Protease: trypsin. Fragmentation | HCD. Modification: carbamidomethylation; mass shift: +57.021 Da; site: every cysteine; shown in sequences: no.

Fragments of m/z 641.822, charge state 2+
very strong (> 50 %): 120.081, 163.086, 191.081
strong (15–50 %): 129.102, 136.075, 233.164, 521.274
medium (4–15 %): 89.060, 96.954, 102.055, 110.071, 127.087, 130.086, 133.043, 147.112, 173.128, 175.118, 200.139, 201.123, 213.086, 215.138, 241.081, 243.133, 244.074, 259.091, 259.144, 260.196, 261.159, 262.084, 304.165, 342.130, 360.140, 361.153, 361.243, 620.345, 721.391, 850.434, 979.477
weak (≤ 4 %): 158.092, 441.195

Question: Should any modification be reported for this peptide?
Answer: Yes, the peptide bears carbamylation on the N-terminus.

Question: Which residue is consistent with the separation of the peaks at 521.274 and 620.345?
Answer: Taking the difference yields 99.071, in agreement with valine (V), residue mass 99.068.

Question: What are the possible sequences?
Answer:
  [+43.0058]-FLEETVCTLK (confidence 90%)

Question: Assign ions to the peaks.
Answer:
* 120.081 = immonium F
* 163.086 = a1
* 191.081 = b1
* 129.102 = y1-H2O
* 521.274 = y4
* 147.112 = y1
* 243.133 = internal LE
* 215.138 = internal TL
* 361.243 = y3
* 304.165 = b2
* 102.055 = immonium E
* 342.130 = internal EET-H2O
* 130.086 = y1-NH3
* 850.434 = y7
* 979.477 = y8
* 260.196 = y2
* 721.391 = y6
* 262.084 = internal CT
* 173.128 = internal TV-CO
* 133.043 = immonium C(cam)
* 201.123 = internal TV
* 620.345 = y5
* 244.074 = internal CT-H2O
* 259.091 = internal EE
* 361.153 = internal TVC
* 241.081 = internal EE-H2O
* 360.140 = internal EET

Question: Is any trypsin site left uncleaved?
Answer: No missed sites.

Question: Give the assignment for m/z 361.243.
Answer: m/z 361.243 corresponds to y3, i.e. the last 3 residues (TLK), charge 1+.

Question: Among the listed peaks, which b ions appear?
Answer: b1 and b2.

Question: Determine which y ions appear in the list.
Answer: y1, y2, y3, y4, y5, y6, y7 and y8.